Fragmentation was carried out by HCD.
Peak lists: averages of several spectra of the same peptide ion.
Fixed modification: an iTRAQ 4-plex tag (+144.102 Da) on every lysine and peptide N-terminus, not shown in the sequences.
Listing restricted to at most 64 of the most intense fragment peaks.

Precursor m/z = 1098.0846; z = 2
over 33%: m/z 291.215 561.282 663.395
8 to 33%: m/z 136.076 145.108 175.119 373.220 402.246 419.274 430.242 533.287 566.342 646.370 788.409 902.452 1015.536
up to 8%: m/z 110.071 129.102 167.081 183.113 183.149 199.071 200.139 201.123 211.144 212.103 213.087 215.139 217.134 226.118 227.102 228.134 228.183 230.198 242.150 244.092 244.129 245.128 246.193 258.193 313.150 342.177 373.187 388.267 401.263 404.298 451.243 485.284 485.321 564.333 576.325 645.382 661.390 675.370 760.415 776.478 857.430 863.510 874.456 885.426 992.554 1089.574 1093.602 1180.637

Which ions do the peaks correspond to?
291.22 = y1, 419.27 = y2, 566.34 = y3, 663.40 = y4, 776.48 = y5, 863.51 = y6, 992.55 = y7, 1093.60 = y8, 1180.64 = y9, 258.19 = b1, 373.22 = b2, 430.24 = b3, 561.28 = b4, 788.41 = b6, 902.45 = b7, 1015.54 = b8, 401.26 = y2-H2O, 645.38 = y4-H2O, 646.37 = y4-NH3, 874.46 = y14-H2O^2+, 885.43 = b7-NH3, 230.20 = a1, 402.25 = a3, 533.29 = a4, 760.42 = a6, 1089.57 = precursor-NH3^2+, 183.11 = int(IS-H2O), 183.15 = int(LP-CO), 200.14 = int(LN-CO), 201.12 = int(IS), 211.14 = int(LP), 217.13 = int(ML-CO), 228.13 = int(LN), 245.13 = int(ML), 342.18 = int(LNN), 373.19 = int(PFQ), 145.11 = intact tag

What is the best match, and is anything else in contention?
IDGMLNNISTESLPFQK
Est. probability: 0.99

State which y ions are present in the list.
y1, y2, y3, y4, y5, y6, y7, y8 and y9.

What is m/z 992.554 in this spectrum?
At m/z 992.554: y7, corresponding to the last 7 residues (ESLPFQK), charge 1+.

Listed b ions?
b1, b2, b3, b4, b6, b7 and b8.